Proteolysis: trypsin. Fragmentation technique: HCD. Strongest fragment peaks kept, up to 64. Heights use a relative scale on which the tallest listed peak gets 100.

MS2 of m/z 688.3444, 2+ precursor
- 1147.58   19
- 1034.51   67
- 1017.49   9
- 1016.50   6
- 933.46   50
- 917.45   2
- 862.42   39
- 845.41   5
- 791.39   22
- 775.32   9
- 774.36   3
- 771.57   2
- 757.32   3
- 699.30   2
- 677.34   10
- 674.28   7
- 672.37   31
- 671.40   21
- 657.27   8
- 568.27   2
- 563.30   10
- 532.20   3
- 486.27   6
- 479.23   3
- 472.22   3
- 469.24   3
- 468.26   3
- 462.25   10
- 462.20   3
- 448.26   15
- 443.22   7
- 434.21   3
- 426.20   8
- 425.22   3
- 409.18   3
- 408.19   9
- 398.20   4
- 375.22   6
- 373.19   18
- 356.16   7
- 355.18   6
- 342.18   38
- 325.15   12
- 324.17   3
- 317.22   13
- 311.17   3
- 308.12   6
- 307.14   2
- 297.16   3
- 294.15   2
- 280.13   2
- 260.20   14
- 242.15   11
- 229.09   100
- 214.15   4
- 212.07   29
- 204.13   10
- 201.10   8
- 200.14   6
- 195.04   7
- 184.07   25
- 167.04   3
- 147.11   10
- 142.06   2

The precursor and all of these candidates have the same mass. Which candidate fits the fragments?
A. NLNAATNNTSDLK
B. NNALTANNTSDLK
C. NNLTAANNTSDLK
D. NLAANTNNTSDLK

The answer is NNLTAANNTSDLK, option C.

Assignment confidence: 99%
Explained peaks: [(147.11, "y1"), (201.10, "a2"), (212.07, "b2-NH3"), (229.09, "b2"), (260.20, "y2"), (324.17, "b3-H2O"), (325.15, "b3-NH3"), (342.18, "b3"), (375.22, "y3"), (425.22, "b4-H2O"), (426.20, "b4-NH3"), (443.22, "b4"), (462.25, "y4"), (563.30, "y5"), (568.27, "b6-NH3"), (677.34, "y6"), (774.36, "y7-NH3"), (791.39, "y7"), (845.41, "y8-NH3"), (862.42, "y8"), (933.46, "y9"), (1016.50, "y10-H2O"), (1017.49, "y10-NH3"), (1034.51, "y10"), (1147.58, "y11")]